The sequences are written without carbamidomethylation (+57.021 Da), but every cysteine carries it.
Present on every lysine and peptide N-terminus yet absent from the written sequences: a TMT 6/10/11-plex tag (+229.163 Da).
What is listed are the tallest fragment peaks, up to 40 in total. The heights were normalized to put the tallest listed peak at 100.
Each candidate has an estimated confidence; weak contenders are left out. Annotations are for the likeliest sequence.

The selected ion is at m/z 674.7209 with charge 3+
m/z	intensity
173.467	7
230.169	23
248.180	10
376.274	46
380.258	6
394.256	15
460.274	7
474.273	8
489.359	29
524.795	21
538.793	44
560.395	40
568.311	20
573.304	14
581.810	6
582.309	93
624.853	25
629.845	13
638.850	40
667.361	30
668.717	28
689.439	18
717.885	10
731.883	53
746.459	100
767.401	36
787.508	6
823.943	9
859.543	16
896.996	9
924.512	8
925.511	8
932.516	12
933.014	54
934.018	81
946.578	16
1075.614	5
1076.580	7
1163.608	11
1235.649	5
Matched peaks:
m/z 230.169: intact tag
m/z 376.274: y1
m/z 394.256: b3++
m/z 474.273: b4++
m/z 489.359: y2
m/z 538.793: b5++
m/z 560.395: y3
m/z 573.304: b6-H2O++
m/z 582.309: b6++
m/z 629.845: b7-H2O++
m/z 638.850: b7++
m/z 667.361: b8++
m/z 668.717: precursor-H2O+++
m/z 689.439: y4
m/z 731.883: b9++
m/z 746.459: y5
m/z 767.401: b10++
m/z 787.508: b3
m/z 823.943: b11++
m/z 859.543: y6
m/z 946.578: y7
m/z 1075.614: y8
m/z 1076.580: b5
m/z 1163.608: b6
m/z 1235.649: y9
Proposed sequence: KAECESIGEAIK
Confidence: near certain, 99%
Molecular formula: C79[13C]12H155N18[15N]3O27S
Calculated monoisotopic mass: 2021.1436 Da
Explained intensity: 71%
Bonds covered: 9 of 11
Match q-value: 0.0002
Organism: Chaetomium thermophilum
Measured neutral mass: 2021.141 Da
Order not shown by the fragments: K1-E3

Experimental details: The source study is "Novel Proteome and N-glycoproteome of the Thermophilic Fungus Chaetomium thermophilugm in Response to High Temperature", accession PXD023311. Origin (species): Thermochaetoides thermophila. Recorded for this sample: strain: CGMCC 3.17990; material: mycelium; medium: CCM medium; time: 3 days growth; temperature: 30, 50 and 55 °C mixed in one TMT set; fraction: 14. The protein sample was treated with trypsin for digestion. Spectra from Q Exactive Plus, fragmentation method HCD.